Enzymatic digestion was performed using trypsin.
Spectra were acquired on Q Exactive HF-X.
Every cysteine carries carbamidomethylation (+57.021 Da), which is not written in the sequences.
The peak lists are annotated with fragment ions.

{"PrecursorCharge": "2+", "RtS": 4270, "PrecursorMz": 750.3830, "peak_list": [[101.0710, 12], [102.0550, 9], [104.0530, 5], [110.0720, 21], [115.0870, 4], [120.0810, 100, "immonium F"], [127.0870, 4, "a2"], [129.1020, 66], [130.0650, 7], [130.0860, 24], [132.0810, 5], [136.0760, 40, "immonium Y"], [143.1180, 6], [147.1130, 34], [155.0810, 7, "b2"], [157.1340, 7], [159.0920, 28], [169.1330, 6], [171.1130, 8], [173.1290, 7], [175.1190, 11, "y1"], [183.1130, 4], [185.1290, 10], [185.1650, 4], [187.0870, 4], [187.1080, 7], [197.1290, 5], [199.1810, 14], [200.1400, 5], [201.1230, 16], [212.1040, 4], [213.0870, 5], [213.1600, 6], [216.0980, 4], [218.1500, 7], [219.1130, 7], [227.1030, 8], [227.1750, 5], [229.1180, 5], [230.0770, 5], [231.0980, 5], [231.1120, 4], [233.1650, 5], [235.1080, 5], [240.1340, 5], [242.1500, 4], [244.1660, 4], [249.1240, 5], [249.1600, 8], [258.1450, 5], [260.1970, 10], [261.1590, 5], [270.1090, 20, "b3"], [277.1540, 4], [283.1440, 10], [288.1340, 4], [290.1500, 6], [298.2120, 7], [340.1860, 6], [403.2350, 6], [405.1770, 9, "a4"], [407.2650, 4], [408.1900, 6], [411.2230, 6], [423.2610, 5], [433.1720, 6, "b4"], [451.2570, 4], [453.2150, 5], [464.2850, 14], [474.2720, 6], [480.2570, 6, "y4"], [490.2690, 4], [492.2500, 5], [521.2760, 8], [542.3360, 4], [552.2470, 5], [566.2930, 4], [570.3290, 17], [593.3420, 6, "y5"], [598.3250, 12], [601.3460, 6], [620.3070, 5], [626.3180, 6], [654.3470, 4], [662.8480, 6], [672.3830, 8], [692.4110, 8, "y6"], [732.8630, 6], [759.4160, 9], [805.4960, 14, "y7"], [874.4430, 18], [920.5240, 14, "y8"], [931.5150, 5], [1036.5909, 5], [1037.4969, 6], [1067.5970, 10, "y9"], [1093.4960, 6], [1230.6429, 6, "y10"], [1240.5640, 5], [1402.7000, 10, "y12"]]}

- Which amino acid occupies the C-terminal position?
  That is arginine (R).

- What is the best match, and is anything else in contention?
  PGDYFDLVLFGTR, 99%

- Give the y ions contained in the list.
  y1, y4, y5, y6, y7, y8, y9, y10 and y12.

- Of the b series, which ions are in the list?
  b2, b3 and b4.